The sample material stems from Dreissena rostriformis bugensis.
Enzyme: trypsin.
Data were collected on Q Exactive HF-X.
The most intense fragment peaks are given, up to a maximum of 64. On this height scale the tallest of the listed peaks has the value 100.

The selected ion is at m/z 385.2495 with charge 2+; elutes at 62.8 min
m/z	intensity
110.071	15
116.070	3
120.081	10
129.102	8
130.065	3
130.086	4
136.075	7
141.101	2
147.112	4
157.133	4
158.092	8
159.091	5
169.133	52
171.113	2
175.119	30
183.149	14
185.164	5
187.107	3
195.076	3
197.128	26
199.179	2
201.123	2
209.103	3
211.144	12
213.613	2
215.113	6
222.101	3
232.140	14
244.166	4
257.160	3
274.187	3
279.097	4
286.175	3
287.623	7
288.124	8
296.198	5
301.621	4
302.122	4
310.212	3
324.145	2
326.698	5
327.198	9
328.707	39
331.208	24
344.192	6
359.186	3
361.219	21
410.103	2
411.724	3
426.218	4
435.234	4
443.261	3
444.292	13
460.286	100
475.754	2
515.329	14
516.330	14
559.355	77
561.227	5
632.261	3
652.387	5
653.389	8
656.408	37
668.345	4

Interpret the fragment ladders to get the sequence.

Precursor record: m/z 385.2495 | charge 2+ | neutral mass 768.484 Da.

y ladder as read from the C-terminus, with water plus a proton (19.018) as the base:
y1 175.119: +156.101 = R
y2 274.187: +99.068 = V
y3 361.219: +87.032 = S
y4 460.286: +99.067 = V
y5 559.355: +99.069 = V
y6 656.408: +97.053 = P
Whole peptide (MH+) minus the last y ion: 113.08 = L/I

For the b series, read from the N-terminus and start from a proton (1.007):
b2 211.144: +210.137 = a gap that fits L/I + P (order open)
b3 310.212: +99.068 = V

So the match is LPVVSVR, and its mass works out to 768.486 Da. The steps do not tell L from I, so the letters chosen there are not shown by the ladders.

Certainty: 0.99
Peak labels: 158.092 is y1-NH3+; 169.133 is internal PV-CO; 175.119 is y1+; 183.149 is a2+; 187.107 is internal VS; 197.128 is internal PV; 211.144 is b2+; 257.160 is y2-NH3+; 274.187 is y2+; 286.175 is internal VVS; 296.198 is internal PVV; 310.212 is b3+; 328.707 is y6++; 344.192 is y3-NH3+; 361.219 is y3+; 443.261 is y4-NH3+; 460.286 is y4+; 559.355 is y5+; 656.408 is y6+